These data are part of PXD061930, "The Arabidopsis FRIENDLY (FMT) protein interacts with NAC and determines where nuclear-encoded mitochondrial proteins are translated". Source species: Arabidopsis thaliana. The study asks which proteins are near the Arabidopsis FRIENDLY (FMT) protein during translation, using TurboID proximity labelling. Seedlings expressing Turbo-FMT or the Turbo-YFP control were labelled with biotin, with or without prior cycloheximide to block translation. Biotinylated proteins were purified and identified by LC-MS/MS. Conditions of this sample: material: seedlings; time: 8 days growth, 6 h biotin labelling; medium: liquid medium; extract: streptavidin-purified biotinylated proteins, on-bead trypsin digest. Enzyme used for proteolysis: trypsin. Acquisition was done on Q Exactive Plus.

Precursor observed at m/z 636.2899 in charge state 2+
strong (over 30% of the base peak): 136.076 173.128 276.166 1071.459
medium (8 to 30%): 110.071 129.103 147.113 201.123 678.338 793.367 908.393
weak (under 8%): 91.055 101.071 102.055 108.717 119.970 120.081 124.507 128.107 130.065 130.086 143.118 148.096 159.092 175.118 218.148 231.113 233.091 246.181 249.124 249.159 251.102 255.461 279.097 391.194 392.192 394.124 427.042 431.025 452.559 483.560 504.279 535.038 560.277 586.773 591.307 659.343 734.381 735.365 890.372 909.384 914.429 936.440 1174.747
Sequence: SIYDDSSLDTR
ID confidence: secure, 99%
PTMs: none
Elemental formula: C52H82N14O23
Monoisotopic mass: 1270.5677 Da
Bonds covered: 9 of 10
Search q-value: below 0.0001
Observed mass: 1270.565 Da
Order not shown by the fragments: S1-I2
Peak annotations: 136.08 (imm. Y), 173.13 (a2), 175.12 (y1), 201.12 (b2), 251.10 (int. YD-CO), 276.17 (y2), 279.10 (int. YD), 391.19 (y3), 394.12 (int. YDD), 504.28 (y4), 591.31 (y5), 678.34 (y6), 793.37 (y7), 890.37 (y8-H2O), 908.39 (y8), 1071.46 (y9)